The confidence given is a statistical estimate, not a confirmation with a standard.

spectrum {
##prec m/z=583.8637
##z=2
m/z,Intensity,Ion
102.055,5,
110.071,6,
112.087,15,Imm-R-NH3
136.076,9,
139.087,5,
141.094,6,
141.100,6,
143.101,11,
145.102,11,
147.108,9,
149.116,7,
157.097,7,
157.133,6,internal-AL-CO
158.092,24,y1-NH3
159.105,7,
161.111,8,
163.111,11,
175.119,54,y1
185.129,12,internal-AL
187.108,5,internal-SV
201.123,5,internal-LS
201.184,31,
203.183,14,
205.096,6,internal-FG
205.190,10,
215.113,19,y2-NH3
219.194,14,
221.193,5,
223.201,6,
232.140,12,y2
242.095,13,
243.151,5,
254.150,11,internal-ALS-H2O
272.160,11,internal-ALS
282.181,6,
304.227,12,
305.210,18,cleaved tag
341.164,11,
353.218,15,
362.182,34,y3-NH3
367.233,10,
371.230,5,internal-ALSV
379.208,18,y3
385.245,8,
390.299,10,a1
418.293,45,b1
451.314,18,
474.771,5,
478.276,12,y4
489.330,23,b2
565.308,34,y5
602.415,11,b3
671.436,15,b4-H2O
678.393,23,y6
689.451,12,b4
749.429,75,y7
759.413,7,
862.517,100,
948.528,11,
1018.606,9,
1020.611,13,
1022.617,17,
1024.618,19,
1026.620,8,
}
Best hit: [iTRAQ8plex]-IALSVFGR, probability 99%
Intensity explained: 52%; Protein's organism: Phaeodactylum tricornutum; Measured neutral mass: 1165.713 Da; Order taken from the database: none

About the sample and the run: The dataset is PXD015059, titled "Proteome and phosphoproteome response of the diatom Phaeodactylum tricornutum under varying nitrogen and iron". Species sampled: Phaeodactylum tricornutum. The peptides come from proteins digested with trypsin. The measurements were made on LTQ Orbitrap Velos.